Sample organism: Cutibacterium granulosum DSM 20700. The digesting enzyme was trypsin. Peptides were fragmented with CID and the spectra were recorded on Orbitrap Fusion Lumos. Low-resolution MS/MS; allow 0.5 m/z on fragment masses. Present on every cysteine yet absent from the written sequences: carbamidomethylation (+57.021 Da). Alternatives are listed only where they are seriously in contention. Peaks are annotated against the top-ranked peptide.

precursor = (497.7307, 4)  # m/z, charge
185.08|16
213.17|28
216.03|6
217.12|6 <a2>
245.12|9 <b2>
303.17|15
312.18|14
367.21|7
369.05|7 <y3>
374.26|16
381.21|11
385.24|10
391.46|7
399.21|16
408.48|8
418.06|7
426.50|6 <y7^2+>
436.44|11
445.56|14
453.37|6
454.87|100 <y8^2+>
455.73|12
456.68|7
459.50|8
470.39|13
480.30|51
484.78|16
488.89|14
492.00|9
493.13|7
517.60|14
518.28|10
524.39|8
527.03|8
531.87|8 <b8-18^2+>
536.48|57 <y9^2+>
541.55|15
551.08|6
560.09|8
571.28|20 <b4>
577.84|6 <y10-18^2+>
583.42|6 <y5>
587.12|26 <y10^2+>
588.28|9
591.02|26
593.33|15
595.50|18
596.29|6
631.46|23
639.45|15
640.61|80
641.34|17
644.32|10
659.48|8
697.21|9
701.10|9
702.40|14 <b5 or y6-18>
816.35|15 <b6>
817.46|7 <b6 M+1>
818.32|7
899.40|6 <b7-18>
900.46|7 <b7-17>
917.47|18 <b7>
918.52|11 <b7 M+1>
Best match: FPYYMNTYGMHTIHGR
Confidence: secure
Also possible: none found
Molecular formula: C91H126N24O23S2
Monoisotopic mass: 1986.8869 Da
Mass error: +3.4 ppm
Intensity explained: 34%
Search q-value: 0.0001
Neutral mass: 1986.894 Da